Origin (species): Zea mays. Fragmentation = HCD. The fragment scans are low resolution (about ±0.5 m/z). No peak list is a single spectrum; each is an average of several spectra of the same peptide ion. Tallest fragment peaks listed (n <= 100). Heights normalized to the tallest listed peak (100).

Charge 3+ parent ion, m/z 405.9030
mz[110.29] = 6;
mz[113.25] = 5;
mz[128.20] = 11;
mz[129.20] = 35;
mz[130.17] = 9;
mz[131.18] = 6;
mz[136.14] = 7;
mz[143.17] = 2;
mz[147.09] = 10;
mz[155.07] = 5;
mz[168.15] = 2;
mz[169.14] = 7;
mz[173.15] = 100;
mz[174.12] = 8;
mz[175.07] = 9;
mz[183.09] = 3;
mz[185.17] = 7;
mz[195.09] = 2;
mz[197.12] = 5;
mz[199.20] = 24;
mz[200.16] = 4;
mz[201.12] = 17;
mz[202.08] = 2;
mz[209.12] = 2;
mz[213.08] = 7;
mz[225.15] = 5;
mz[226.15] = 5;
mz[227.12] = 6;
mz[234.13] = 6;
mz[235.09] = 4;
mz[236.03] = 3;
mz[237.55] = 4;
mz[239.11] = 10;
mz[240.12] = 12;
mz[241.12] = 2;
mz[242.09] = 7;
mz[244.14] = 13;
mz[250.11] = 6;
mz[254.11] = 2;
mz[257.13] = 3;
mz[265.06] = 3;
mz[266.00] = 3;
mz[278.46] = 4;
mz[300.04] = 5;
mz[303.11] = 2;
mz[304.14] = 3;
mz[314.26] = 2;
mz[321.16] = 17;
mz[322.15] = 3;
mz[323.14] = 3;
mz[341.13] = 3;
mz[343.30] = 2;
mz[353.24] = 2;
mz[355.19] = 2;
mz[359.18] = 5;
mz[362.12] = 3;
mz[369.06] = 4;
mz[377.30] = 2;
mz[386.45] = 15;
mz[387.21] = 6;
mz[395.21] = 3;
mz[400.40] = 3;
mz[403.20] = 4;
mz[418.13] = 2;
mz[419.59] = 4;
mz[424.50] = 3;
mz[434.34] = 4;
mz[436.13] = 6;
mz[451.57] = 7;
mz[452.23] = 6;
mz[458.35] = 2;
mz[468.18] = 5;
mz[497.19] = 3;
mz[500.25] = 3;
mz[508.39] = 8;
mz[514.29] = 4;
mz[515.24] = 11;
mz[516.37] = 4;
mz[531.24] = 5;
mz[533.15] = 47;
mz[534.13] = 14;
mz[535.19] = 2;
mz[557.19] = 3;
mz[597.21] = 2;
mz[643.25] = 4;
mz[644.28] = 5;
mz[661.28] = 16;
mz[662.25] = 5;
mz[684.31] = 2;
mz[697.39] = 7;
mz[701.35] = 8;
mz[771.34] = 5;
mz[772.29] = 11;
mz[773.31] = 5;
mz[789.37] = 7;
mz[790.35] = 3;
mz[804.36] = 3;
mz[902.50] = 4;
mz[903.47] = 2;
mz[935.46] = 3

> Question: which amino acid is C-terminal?
K, lysine.

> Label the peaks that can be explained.
y1	147.09
y2	234.13
y3	321.16
y4	436.13
y5	533.15
y6	661.28
y7	789.37
y7++	395.21
y8	902.50
b2	201.12
b3	314.26
y1-H2O	129.20
y3-H2O	303.11
y5-H2O	515.24
b2-H2O	183.09
a2	173.15
y5-H2O 13C	516.37
y5 13C	534.13
y6 13C	662.25
y7 13C	790.35
y8 13C	903.47

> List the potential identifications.
TVLLQKPDSSK
Chance of being right: 99%

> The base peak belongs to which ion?
The peak at m/z 173.15 is assigned to a2, which represents the first 2 residues (TV), charge 1+, minus CO.

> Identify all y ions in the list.
y1, y2, y3, y4, y5, y6, y7 and y8.

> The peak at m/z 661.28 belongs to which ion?
For m/z 661.28, the assignment is y6: the last 6 residues (KPDSSK), charge 1+.

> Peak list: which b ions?
b2 and b3.